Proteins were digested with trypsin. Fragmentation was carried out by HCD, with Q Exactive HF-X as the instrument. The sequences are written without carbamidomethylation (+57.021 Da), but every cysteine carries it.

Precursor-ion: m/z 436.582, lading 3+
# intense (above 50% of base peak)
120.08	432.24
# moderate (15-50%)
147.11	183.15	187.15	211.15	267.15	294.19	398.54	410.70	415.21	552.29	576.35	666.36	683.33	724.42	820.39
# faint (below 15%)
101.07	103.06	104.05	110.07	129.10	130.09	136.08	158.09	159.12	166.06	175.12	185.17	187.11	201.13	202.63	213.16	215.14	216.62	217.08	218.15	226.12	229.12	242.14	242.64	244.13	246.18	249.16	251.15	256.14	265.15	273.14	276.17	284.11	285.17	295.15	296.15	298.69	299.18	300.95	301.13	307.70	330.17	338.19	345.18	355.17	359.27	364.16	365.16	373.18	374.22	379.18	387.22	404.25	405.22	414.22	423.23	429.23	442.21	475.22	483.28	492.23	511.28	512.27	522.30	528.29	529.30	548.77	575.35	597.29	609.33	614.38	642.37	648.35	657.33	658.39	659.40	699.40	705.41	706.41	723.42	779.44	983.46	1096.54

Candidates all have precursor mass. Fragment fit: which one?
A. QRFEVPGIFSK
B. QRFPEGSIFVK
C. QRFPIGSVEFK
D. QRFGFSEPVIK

QRFPIGSVEFK, choice C.

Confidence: 99%
Matched peaks: a1 at 101.07; immonium F at 120.08; y1-H2O at 129.10; y1-NH3 at 130.09; y1 at 147.11; internal SV-CO at 159.12; internal SV at 187.11; internal VE-CO at 201.13; b3++ at 216.62; internal GSV-H2O at 226.12; internal VE at 229.12; internal GSV at 244.13; b4++ at 265.15; y2-H2O at 276.17; b2 at 285.17; y2 at 294.19; internal GSVE at 373.18; a3 at 404.25; y3-H2O at 405.22; b3-NH3 at 415.21; y3 at 423.23; b3 at 432.24; b4-NH3 at 512.27; y4 at 522.30; b4 at 529.30; y5 at 609.33; a5 at 614.38; b5 at 642.37; y6 at 666.36; b6 at 699.40; y7 at 779.44
Probable second peptide in the scan: LPLYHMDVYR, charge 3, m/z 436.23; its peaks: y1 at 175.12; b2 at 211.15; y2 at 338.19; y4 at 552.29; y5 at 683.33; y6 at 820.39; y7 at 983.46; y8 at 1096.54